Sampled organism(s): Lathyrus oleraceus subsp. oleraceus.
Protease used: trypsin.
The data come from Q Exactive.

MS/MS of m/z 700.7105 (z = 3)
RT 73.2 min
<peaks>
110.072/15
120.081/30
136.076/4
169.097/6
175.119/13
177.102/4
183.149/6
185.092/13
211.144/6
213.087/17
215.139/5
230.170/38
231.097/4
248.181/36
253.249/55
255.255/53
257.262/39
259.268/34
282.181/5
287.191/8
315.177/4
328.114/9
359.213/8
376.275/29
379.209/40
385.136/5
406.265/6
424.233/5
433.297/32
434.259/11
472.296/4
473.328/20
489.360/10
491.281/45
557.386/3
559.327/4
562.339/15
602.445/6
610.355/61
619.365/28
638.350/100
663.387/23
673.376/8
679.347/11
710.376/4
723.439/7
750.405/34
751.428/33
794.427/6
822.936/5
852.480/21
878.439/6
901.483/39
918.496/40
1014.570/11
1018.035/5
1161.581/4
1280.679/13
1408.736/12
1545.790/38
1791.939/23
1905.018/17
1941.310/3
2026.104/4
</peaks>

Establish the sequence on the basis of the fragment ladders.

The 3+ precursor ion, m/z 700.7105, has neutral mass 2099.110 Da.

y ions, from the C-terminus, starting at water plus a proton (19.018):
y1 376.275: +357.257 = K(+229.16)
y2 433.297: +57.022 = G
y3 562.339: +129.042 = E
y4 663.387: +101.048 = T
y5 794.427: +131.040 = M
The last y ion falls 1305.69 short of MH+, which corresponds to a gap that this step does not resolve

b series from the N-terminal end, starting value H+ (1.007):
b1 359.213: +358.206 = E with the terminal +229.16
b2 472.296: +113.083 = L/I
b3 619.365: +147.069 = F
b4 750.405: +131.040 = M
b6 918.496: +168.091 = tentatively A + P, order unknown

Joining the ladders at b 918.496 and y 794.427: 388.20 = a gap that this step does not resolve

That gives (tmt)-ELFM[gap 168.091][gap 388.20]MTEGK(tmt); these steps do not settle the rest. I and L are not distinguished.

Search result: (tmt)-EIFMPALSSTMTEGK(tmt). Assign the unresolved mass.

The gap of 168.091 is PA, calculated 168.090.
The gap of 388.20 is LSST, calculated 388.196.
Its calculated mass is 2099.105 Da, and the precursor gives 2099.110.

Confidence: 0.99
Assignments: 376.275 [y1] | 433.297 [y2] | 562.339 [y3] | 663.387 [y4] | 794.427 [y5] | 359.213 [b1] | 472.296 [b2] | 619.365 [b3] | 750.405 [b4] | 918.496 [b6] | 282.181 [int PAL] | 120.081 [imm. F] | 230.170 [intact tag]